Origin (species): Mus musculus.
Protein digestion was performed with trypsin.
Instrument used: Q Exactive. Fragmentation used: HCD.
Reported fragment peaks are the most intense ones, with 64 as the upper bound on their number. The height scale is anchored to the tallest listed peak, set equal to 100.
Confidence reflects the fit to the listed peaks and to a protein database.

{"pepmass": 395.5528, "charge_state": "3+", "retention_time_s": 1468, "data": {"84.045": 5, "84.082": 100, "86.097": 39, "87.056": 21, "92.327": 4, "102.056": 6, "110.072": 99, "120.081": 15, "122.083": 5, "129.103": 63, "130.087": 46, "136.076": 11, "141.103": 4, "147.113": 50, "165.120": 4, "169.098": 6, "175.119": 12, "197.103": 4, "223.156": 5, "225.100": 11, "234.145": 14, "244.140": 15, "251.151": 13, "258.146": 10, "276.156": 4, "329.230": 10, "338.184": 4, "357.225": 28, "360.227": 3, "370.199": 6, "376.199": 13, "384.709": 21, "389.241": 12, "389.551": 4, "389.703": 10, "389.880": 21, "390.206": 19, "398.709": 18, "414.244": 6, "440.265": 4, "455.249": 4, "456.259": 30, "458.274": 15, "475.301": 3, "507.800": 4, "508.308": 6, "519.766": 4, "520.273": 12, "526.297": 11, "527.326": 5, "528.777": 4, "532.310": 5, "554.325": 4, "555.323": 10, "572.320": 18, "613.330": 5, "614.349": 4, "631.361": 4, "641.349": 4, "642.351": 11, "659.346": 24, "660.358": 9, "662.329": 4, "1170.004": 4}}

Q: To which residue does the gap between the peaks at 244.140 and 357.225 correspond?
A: Observed difference: 113.085. Matching residue: leucine or isoleucine (L/I). Residue mass: 113.084.

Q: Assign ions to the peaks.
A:
* 84.082 = imm K-NH3
* 110.072 = imm H
* 129.103 = y1-H2O
* 147.113 = y1
* 130.087 = y1-NH3
* 86.097 = imm L/I
* 357.225 = b3
* 659.346 = b6
* 87.056 = imm N
* 389.880 = precursor-NH3 3+
* 398.709 = b7 2+
* 572.320 = b5
* 458.274 = b4
* 244.140 = b2
* 251.151 = int. HL
* 389.241 = y3
* 526.297 = y4
* 225.100 = int. SH
* 258.146 = y2-H2O
* 329.230 = a3
* 389.703 = b7-H2O 2+
* 102.056 = imm E
* 84.045 = imm E-H2O
* 223.156 = int. HL-CO
* 613.330 = y5
* 276.156 = y2
* 455.249 = b8 2+
* 440.265 = b4-H2O
* 338.184 = int. SHL
* 389.551 = precursor-H2O 3+
* 519.766 = b9 2+
* 197.103 = int. SH-CO

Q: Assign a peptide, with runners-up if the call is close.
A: RSLTNSHLEK - 99%

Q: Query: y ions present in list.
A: y1, y2, y3, y4 and y5.

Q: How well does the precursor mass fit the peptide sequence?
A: With a calculated m/z of 395.5509, the error comes to +4.7 ppm.

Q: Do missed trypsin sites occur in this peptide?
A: Yes, 1; the enzyme did not cut after R1.

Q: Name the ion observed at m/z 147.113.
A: The ion y1 gives the peak at m/z 147.113; it corresponds to the last residue (K), charge 1+.